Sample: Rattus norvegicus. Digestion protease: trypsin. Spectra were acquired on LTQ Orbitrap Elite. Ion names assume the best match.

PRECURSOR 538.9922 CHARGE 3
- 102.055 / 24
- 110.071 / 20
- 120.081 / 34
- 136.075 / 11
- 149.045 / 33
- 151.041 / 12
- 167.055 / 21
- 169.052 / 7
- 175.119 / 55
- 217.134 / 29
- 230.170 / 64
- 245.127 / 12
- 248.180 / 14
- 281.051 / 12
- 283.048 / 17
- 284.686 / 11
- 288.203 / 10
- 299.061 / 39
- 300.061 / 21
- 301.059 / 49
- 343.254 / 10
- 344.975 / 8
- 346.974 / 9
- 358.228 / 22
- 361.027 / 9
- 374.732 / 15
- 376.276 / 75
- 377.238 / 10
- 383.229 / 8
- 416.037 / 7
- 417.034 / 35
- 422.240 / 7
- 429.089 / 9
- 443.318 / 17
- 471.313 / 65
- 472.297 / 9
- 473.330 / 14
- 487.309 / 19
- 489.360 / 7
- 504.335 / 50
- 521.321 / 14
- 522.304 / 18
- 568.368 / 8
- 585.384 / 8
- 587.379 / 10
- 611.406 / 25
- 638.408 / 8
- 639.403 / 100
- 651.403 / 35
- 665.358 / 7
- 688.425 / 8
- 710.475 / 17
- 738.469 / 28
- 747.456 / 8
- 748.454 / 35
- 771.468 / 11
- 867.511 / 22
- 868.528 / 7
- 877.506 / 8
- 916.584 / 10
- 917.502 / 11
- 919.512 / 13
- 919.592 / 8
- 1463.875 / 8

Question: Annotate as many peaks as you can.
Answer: 102.055 is E immonium | 120.081 is F immonium | 217.134 is int PF-CO | 230.170 is whole tag | 245.127 is int PF | 358.228 is b(2) | 374.732 is y(4)++ | 376.276 is y(1) | 443.318 is a(3) | 471.313 is b(3) | 487.309 is y(2)-NH3 | 504.335 is y(2) | 568.368 is b(4) | 611.406 is a(5) | 639.403 is b(5) | 651.403 is y(3) | 710.475 is a(6) | 738.469 is b(6) | 748.454 is y(4) | 867.511 is b(7) | 877.506 is y(5)

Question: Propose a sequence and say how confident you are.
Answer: (tmt)-GALPAVEPFQK(tmt)
Assignment confidence: confident, 99%

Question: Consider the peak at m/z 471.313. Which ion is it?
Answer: The ion b(3) accounts for m/z 471.313: the first 3 residues (GAL), charge 1+.

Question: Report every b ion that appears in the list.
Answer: b2, b3, b4, b5, b6 and b7.

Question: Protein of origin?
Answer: DNA-directed RNA polymerases I and III subunit RPAC2 (Polr1d, A0A8I6AK96), residues 88 to 98.

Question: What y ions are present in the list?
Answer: y1, y2, y3, y4 and y5.